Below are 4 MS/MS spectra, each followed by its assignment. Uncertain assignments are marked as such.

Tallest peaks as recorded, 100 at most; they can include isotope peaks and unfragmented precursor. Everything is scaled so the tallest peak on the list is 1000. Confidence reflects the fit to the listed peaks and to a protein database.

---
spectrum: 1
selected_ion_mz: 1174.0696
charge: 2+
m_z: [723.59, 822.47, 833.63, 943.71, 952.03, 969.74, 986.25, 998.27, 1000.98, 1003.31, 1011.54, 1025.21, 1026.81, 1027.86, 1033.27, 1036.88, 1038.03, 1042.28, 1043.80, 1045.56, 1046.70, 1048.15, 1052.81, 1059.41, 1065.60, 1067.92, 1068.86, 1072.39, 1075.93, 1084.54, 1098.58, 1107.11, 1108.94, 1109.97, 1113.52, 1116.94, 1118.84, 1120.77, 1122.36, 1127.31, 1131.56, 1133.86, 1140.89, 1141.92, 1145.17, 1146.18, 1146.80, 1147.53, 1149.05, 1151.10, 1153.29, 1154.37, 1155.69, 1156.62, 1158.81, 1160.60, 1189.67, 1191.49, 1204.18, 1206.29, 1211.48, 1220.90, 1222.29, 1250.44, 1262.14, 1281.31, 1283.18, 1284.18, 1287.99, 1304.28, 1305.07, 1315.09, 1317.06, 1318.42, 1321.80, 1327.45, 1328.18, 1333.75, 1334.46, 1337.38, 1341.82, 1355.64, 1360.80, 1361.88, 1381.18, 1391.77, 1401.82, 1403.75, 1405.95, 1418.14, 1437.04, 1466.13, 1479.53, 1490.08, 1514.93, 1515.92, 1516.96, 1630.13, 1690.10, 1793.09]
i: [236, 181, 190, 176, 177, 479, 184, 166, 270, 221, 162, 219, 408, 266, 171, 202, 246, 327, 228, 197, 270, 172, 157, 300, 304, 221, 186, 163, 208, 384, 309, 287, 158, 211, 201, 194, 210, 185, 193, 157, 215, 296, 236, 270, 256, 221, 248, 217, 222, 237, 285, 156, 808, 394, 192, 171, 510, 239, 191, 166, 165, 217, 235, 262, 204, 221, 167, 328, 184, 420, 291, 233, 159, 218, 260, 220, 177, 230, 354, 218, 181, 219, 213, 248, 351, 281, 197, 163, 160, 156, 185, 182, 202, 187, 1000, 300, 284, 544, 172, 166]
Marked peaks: y5 = 723.59, y6 +V = 822.47, y7 +F = 969.74, y8 +G = 1026.81, y9 +Y = 1189.67, y12 +PLD = 1514.93, y13 +D = 1630.13, y14 +Y = 1793.09, b7 = 833.63, b9 +PL = 1043.80, b10 +D = 1158.81, b11 +Y = 1321.80, b10-H2O = 1140.89, b12-NH3 = 1361.88, y8 13C = 1027.86, y12 13C = 1515.92
Interpretation: VLLTQYDPLDYGFVW[Dioxidation]SENR
Probability correct: 85%
Other candidates: none of these (15%)
PTMs: dioxidation on W15 | Calculated monoisotopic mass: 2346.1168 Da | Bonds covered: 9 of 18 | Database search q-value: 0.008 | Neutral mass: 2346.125 Da

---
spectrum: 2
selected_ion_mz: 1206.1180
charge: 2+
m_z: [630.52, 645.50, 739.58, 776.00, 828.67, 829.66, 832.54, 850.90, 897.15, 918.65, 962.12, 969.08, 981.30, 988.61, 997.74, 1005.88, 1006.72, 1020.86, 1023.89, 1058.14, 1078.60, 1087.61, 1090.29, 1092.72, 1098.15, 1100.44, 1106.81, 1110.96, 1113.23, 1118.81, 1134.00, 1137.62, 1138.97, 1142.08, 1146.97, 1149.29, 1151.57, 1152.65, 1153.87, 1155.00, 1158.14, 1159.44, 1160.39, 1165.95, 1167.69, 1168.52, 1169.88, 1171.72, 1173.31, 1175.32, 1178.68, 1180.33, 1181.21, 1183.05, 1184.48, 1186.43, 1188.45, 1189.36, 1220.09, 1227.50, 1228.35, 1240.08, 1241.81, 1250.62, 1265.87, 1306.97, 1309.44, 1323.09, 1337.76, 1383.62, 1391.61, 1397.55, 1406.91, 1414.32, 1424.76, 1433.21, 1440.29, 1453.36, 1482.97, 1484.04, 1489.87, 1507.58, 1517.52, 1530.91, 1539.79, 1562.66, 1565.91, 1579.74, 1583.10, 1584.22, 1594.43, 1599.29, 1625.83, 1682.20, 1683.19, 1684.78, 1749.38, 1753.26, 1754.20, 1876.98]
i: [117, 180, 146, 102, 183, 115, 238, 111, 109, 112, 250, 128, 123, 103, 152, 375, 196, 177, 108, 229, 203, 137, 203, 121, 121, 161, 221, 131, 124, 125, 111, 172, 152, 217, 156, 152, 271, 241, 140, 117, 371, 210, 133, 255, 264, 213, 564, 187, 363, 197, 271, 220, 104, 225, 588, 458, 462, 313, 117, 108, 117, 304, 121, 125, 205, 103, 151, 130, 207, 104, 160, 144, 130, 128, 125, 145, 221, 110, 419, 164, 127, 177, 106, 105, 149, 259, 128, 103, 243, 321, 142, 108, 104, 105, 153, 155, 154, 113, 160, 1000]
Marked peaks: y6 = 645.50, y9 +SGE = 918.65, y10 +S = 1005.88, y12 +SF = 1240.08, y15 +TNQ = 1583.10, y16 +V = 1682.20, y17 +A = 1753.26, y20^2 +SSI = 1020.86, b9 = 828.67, b9 13C = 829.66, y10 13C = 1006.72
Interpretation: VVTASSIAVTNQSFSSGEGVQVSR at M+1
Probability correct: 70%
Other candidates: none of these (30%)
Neutral mass: 2410.221 Da (M+1 peak)

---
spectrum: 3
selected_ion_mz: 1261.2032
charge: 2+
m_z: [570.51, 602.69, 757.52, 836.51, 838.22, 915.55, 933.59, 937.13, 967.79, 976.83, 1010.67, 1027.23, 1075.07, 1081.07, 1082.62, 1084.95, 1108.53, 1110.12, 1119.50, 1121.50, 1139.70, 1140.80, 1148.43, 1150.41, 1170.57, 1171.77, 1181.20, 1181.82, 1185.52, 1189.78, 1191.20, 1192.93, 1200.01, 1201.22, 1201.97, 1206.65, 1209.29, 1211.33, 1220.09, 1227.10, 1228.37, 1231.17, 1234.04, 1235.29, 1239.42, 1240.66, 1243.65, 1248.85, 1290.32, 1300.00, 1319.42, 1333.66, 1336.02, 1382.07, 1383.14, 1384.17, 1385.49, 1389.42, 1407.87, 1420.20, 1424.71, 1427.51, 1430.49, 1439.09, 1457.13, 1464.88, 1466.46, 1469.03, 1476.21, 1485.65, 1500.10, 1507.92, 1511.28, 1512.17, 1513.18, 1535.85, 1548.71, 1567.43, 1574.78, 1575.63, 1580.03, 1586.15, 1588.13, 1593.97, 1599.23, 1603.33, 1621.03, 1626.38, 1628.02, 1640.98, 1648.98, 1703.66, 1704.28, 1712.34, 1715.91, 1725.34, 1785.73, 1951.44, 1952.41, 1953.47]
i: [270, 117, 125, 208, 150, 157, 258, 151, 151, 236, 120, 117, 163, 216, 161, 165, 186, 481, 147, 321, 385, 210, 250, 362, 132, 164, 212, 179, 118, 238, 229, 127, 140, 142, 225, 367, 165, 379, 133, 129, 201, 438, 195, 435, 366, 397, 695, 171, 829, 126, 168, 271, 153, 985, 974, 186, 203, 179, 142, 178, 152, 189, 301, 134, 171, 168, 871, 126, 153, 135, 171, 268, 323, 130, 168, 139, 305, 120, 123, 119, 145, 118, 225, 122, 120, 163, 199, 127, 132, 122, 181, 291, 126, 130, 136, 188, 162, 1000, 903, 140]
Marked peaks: no assignments
Interpretation: not identified
Neutral mass: 2520.392 Da

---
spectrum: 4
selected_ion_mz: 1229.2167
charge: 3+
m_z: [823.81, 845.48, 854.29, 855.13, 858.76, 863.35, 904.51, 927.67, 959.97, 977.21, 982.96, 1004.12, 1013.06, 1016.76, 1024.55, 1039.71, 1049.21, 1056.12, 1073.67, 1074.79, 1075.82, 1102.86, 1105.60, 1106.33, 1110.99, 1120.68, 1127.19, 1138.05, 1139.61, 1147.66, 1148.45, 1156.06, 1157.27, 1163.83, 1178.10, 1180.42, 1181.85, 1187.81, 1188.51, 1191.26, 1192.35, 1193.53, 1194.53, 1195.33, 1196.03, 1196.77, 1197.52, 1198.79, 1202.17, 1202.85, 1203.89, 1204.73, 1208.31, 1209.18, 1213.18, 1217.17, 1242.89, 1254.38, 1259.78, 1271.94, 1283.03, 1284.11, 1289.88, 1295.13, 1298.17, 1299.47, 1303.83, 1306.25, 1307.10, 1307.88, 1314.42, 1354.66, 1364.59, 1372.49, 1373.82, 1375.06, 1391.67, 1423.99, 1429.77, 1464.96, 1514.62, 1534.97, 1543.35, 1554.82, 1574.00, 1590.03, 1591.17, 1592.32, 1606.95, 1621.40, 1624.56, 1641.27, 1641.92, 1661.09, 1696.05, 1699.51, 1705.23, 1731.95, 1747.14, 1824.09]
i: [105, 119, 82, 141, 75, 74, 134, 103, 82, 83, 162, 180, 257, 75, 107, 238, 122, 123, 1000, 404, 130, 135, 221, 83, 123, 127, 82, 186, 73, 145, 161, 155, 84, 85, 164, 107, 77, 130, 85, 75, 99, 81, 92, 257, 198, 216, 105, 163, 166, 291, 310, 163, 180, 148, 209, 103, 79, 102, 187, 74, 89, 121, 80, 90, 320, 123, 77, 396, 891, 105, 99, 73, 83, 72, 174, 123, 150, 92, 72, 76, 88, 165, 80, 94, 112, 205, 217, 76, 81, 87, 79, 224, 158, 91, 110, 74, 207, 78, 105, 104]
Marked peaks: y9 = 1073.67, y10 +E = 1202.85, y11 +G = 1259.78, y12 +N = 1373.82, y14 +DT = 1590.03, y15 +A = 1661.09, y16 +A = 1731.95, y32^2 = 1621.40, b18^2 = 863.35, b19 +V = 1824.09, b20^2 +E = 977.21, b23^2 +AAD = 1105.60, b25^2 +TN = 1213.18, b27^2 +GE = 1306.25, b28^2 +P = 1354.66, b34^2 = 1705.23, b16-H2O = 1534.97, y9 13C = 1074.79
Interpretation: NTQVAAHNPSGGSETTTAVEAADTNGEPNDENVETR at M+2
Probability correct: 75%
Other candidates: N[Deamidated]TQVAAHNPSGGSETTTAVEAADTNGEPNDENVETR at M+1 (5%); none of these (20%)
Neutral mass: 3684.628 Da (M+2 peak)

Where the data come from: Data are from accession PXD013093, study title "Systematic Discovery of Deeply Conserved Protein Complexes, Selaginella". Sample: Selaginella moellendorffii. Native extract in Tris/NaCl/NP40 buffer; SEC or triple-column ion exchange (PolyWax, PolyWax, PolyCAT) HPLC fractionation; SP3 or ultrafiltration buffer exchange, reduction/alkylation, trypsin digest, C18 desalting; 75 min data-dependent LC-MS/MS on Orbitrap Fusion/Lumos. The proteins were cleaved with trypsin. The instrument used was Orbitrap Fusion Lumos. MS2 resolution: low (0.5 m/z tolerance).